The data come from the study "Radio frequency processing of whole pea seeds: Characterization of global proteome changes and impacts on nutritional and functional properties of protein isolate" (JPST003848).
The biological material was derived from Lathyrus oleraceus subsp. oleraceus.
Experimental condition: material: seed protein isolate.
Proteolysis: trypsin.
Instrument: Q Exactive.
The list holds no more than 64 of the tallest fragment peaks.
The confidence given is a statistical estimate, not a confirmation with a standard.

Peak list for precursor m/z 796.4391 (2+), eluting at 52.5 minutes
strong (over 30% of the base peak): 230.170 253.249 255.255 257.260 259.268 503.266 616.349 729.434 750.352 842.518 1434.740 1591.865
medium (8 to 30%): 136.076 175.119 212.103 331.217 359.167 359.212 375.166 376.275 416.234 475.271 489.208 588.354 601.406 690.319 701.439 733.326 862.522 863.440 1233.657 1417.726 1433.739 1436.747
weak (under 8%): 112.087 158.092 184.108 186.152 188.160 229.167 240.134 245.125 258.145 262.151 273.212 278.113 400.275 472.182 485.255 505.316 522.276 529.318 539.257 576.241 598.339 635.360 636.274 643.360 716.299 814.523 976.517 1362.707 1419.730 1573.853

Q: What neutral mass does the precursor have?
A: Mass (neutral) 1590.864 Da, computed as (m/z − 1.00728) × 2.

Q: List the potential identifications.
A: [+229.1629]-EGSLLLPNYNSR
Estimated confidence: 99%
Lower-ranked matches: n/a

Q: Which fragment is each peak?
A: 175.119 y1; 262.151 y2; 539.257 y4; 750.352 y6; 863.440 y7; 976.517 y8; 1233.657 y11; 359.212 b1; 416.234 b2; 503.266 b3; 616.349 b4; 729.434 b5; 842.518 b6; 158.092 y1-NH3; 245.125 y2-NH3; 359.167 y3-NH3; 636.274 y5-NH3; 733.326 y6-NH3; 485.255 b3-H2O; 598.339 b4-H2O; 331.217 a1; 475.271 a3; 588.354 a4; 701.439 a5; 814.523 a6; 1591.865 precursor; 240.134 internal GSL-H2O; 258.145 internal GSL; 375.166 internal PNY; 489.208 internal PNYN; 576.241 internal PNYNS; 112.087 imm(R-NH3); 136.076 imm(Y); 230.170 tag ion

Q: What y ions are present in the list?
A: y1, y2, y4, y6, y7, y8 and y11.

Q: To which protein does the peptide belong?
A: Vicilin, 14 kDa component (P02856, Pisum sativum), residues 83 to 94 (not unique: other genes encoding it, 6).